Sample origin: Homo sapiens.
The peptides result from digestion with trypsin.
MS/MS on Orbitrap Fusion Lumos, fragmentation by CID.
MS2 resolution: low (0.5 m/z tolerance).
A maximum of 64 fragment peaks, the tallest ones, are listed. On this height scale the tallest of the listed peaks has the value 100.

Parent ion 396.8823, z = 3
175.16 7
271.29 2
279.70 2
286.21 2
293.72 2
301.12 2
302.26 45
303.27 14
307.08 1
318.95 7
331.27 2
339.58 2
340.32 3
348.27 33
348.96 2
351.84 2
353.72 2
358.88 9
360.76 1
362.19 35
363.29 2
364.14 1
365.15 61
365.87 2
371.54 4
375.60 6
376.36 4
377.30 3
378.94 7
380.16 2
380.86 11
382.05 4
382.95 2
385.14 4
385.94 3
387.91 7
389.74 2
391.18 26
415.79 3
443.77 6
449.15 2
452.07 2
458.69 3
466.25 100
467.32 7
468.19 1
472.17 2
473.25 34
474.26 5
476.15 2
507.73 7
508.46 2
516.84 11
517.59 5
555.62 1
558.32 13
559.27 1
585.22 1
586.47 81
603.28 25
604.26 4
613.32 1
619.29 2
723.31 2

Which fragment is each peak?
466.25 is y3, 586.47 is b3, 302.26 is y4++, 362.19 is b4++, 473.25 is b2, 391.18 is parent-H2O+++, 603.28 is y4, 558.32 is a3, 358.88 is y5++, 467.32 is y3 M+1, 507.73 is b6++, 175.16 is y1, 443.77 is b5++, 474.26 is b2 M+1, 604.26 is y4 M+1, 415.79 is y6++, 723.31 is b4

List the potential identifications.
[TMT6plex]-ENIHYQR (very strong)

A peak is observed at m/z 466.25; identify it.
That peak, m/z 466.25, is y3: the last 3 residues (YQR), charge 1+.

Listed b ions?
b2, b3, b4, b5 and b6.

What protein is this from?
Contactin-1 (CNTN1, Q12860), residues 552 to 558.